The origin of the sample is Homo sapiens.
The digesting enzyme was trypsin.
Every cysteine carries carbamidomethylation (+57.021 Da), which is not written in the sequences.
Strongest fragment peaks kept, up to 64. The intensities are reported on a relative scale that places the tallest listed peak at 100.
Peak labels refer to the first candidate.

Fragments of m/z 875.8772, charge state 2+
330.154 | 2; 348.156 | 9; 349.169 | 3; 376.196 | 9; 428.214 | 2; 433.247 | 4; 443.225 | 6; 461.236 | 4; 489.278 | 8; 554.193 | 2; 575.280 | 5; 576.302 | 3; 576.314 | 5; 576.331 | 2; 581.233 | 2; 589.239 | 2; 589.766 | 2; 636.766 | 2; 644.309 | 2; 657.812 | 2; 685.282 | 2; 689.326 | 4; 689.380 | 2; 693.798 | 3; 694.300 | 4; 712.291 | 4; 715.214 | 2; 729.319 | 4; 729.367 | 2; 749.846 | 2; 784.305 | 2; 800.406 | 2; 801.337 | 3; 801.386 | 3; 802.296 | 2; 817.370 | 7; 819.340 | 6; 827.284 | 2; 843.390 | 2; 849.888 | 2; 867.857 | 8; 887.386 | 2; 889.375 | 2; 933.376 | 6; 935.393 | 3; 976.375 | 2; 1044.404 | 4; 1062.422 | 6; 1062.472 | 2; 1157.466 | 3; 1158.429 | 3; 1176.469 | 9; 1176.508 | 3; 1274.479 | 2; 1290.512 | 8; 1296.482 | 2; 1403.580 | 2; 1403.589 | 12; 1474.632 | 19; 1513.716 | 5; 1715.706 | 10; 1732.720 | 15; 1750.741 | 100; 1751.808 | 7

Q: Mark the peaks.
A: b3 348.16, y3 376.20, a4 433.25, b4-18 443.23, b4 461.24, y4 489.28, b5 575.28, y5 576.31, b6 689.33, y11-17^2+ 693.80, y11-17^2+ 13C 694.30, y12-17^2+ 729.32, b7-17 801.34, y6 819.34, y7 933.38, y8-18 1044.40, y8 1062.42, b9-17 1158.43, y9 1176.47, y10 1290.51, y11 1403.59, y12 1474.63, precursor 1750.74

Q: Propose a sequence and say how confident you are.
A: EFALNNENY(+79.97)SLSNR
Confidence: 99%

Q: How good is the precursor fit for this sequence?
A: By calculation the m/z is 875.8752, which means an error of +2.2 ppm.

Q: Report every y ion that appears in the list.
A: y3, y4, y5, y6, y7, y8, y9, y10, y11 and y12.

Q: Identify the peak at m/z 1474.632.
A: The signal at m/z 1474.632 corresponds to y12, namely the last 12 residues (ALNNENYSLSNR), charge 1+.